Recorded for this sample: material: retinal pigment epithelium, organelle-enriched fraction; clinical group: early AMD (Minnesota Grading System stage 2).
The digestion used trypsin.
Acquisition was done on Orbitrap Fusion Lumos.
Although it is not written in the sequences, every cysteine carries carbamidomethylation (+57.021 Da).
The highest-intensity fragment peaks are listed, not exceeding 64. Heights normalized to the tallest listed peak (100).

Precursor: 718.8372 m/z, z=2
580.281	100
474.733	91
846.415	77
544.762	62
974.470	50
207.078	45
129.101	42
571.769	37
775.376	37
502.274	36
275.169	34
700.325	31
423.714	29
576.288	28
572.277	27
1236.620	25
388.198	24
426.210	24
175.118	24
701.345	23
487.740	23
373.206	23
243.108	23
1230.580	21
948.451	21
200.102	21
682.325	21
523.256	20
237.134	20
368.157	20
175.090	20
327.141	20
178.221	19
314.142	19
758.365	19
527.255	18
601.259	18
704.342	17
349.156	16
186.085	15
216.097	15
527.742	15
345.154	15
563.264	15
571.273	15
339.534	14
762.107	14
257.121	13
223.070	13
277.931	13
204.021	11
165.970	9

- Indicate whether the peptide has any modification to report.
  No modifications to list.

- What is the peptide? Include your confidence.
  NPHVQQAAQNAAMG, very high

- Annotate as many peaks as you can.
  {"580.28": "b11++", "846.42": "b8+", "544.76": "b10++", "974.47": "b9+", "207.08": "y2+", "571.77": "b11-NH3++", "775.38": "b7+", "423.71": "b8++", "576.29": "b5+", "388.20": "b7++", "487.74": "b9++", "243.11": "internal QN", "1230.58": "b12+", "200.10": "internal QA", "237.13": "internal HV", "314.14": "internal AQN", "758.37": "b7-NH3+", "704.34": "b6+", "349.16": "b3+", "186.09": "internal NA", "571.27": "b11-H2O++", "257.12": "internal QQ"}